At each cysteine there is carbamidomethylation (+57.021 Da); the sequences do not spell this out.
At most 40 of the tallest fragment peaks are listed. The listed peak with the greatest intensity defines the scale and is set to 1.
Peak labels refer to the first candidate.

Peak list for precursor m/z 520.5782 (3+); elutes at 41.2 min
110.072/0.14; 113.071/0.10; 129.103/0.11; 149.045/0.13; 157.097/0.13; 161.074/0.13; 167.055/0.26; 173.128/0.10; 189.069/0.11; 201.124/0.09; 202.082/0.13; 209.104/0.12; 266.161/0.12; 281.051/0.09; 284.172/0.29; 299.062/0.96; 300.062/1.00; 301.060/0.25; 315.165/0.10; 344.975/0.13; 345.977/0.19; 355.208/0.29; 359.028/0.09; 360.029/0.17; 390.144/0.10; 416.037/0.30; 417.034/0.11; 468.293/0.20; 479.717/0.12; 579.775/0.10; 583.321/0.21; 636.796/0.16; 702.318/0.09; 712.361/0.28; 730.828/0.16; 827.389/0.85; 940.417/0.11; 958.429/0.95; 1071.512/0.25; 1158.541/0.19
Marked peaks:
284.172	y2
355.208	y3
468.293	y4
583.321	y5
712.361	y6
827.389	y7
958.429	y8
479.717	y8²⁺
1071.512	y9
1158.541	y10
579.775	y10²⁺
636.796	y11²⁺
702.318	y12²⁺
129.103	y1-H2O
266.161	y2-H2O
940.417	y8-H2O
173.128	SL-CO internal
201.124	SL internal
202.082	NS internal
209.104	AH internal
315.165	NSL internal
110.072	immonium H
Possible sequences:
* RMNSLMDEDIAHK (0.90)
Molecular formula: C63H106N20O22S2; Mass error: -6.7 ppm; Explained intensity: 53%; Cleavages seen: 11 of 12; Protein match: Glutamate receptor ionotropic, delta-1 (GRID1, Q9ULK0); Observed mass: 1558.713 Da

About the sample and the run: Taxonomy: Homo sapiens. Protein cleavage by trypsin. Precursor fragmentation: HCD.